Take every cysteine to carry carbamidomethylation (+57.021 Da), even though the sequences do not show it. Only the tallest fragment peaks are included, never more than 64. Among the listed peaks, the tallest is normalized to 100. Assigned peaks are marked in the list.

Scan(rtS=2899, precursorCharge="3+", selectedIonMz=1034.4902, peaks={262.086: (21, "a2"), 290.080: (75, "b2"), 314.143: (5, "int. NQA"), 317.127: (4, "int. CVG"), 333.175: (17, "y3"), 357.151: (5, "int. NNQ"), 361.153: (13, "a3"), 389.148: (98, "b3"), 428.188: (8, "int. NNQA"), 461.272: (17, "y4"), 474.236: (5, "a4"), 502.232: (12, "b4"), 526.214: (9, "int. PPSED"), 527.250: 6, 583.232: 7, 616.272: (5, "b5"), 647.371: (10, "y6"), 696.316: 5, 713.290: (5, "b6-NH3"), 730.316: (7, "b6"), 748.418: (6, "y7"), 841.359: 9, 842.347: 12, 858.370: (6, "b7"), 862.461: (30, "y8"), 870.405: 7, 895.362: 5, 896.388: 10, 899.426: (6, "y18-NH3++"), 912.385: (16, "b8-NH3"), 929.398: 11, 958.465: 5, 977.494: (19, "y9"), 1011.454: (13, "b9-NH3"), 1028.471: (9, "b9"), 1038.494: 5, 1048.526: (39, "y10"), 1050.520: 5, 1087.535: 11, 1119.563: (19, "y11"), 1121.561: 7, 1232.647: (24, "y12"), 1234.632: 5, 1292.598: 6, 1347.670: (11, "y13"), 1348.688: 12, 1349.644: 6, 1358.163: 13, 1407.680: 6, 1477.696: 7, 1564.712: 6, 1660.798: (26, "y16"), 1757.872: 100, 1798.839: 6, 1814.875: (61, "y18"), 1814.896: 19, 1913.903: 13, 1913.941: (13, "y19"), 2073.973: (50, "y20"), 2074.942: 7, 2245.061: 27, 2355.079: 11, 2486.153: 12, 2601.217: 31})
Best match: CEVINNQAVCVGPPSEDLAADNTSVKGEK
Probability correct: 0.99
Modifications: only the fixed ones | Calculated monoisotopic mass: 3100.4441 Da | Cleavages seen: 20 of 28 | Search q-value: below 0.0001 | From protein: Uncharacterized protein (SMACR_01548, A0A8S9A1K7) | Residues: 74-102 | Protein's organism: Sordaria macrospora | Neutral mass: 3100.449 Da | Stretches of unproven order: C1-E2, A8-V9, G12-P13, P14-E16, S24-V25, G27-K29

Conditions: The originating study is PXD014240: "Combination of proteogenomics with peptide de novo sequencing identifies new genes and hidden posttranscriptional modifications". The sample originates from Sordaria macrospora. Experimental condition: strain: R19027 (wild type); genotype: wild type; genome: PRJNA391581; material: mycelium; time: 7 days; medium: BMM liquid medium; method: trypsin digestion, pH 8. Protein cleavage by trypsin.